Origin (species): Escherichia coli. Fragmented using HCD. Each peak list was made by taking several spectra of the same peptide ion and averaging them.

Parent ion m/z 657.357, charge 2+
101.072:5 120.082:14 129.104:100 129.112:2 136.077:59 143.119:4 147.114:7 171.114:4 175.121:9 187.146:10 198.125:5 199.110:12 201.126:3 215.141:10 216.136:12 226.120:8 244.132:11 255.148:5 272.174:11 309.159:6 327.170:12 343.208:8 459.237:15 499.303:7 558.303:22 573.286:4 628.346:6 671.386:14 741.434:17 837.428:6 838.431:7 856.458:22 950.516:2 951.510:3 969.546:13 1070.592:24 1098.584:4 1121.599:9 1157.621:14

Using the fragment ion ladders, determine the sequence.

The neutral mass calculated from the precursor m/z 657.357 and charge 2+ is 1312.699 Da.

From a start of water plus a proton (19.018), the y ions read from the C-terminal end:
y1 175.121: +156.103 = R
y2 272.174: +97.053 = P
y4 499.303: +227.129 = possibly A + R, or L/I + N, or Q + V
y5 628.346: +129.043 = E
y6 741.434: +113.088 = L/I
y7 856.458: +115.024 = D
y8 969.546: +113.088 = L/I
y9 1070.592: +101.046 = T
y10 1157.621: +87.029 = S
Spacing between the final y ion and MH+: 156.09 = possibly R, or G + V

b-ion ladder, read starting at the N-terminus, from a single proton (1.007):
b2 244.132: +243.125 = possibly D + K, or R + S
b 573.286: +329.154 = residues not identified by this step

Sequence with mass gaps: [156.09]STLDLE[227.129]PR. L is written for L/I.

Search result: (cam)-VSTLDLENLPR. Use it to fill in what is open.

156.09: (cam)-V, 156.090 by calculation
227.129: NL, 227.127 by calculation
Peptide mass: 1312.699 Da (calculated).

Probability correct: 0.99
Matched peaks: a1 (129.104) | y9 (1070.592) | y7 (856.458) | y6 (741.434) | y10 (1157.621) | y8 (969.546) | b3-H2O (327.170) | a2 (216.136) | y2 (272.174) | b2 (244.132) | TL-CO internal (187.146) | TL internal (215.141) | y1 (175.121) | b10-H2O (1121.599) | b2-H2O (226.120) | y4 (499.303) | y5 (628.346) | y2-NH3 (255.148) | b5 (573.286) | Imm-R (129.112)